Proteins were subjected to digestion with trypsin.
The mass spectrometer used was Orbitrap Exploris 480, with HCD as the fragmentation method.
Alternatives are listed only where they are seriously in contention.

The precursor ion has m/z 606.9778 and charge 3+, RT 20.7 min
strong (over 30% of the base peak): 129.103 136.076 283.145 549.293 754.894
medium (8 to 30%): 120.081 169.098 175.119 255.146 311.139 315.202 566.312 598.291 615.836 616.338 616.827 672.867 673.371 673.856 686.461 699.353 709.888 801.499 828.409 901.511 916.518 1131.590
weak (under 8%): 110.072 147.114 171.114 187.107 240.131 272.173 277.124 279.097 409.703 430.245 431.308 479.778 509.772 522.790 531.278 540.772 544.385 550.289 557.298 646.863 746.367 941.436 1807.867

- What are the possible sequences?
  #1 YFYDVSQDDAALKKR (confident)

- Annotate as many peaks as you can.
  175.119  y1
431.308  y3
544.385  y4
686.461  y6
801.499  y7
916.518  y8
522.790  y9(2+)
1131.590  y10
566.312  y10(2+)
615.836  y11(2+)
754.894  y13(2+)
828.409  y14(2+)
311.139  b2
557.298  y10-H2O(2+)
746.367  y13-NH3(2+)
283.145  a2
169.098  int. VS-H2O
187.107  int. VS
279.097  int. YD
120.081  immonium F
136.076  immonium Y

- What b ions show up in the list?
  b2.

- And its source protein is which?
  Chemotaxis protein (C3Y92_18245, A0A4P6HP75, Solidesulfovibrio carbinolicus), residues 72 to 86.

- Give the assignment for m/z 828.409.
  The peak at m/z 828.409 belongs to y14(2+), i.e. the last 14 residues (FYDVSQDDAALKKR), charge 2+.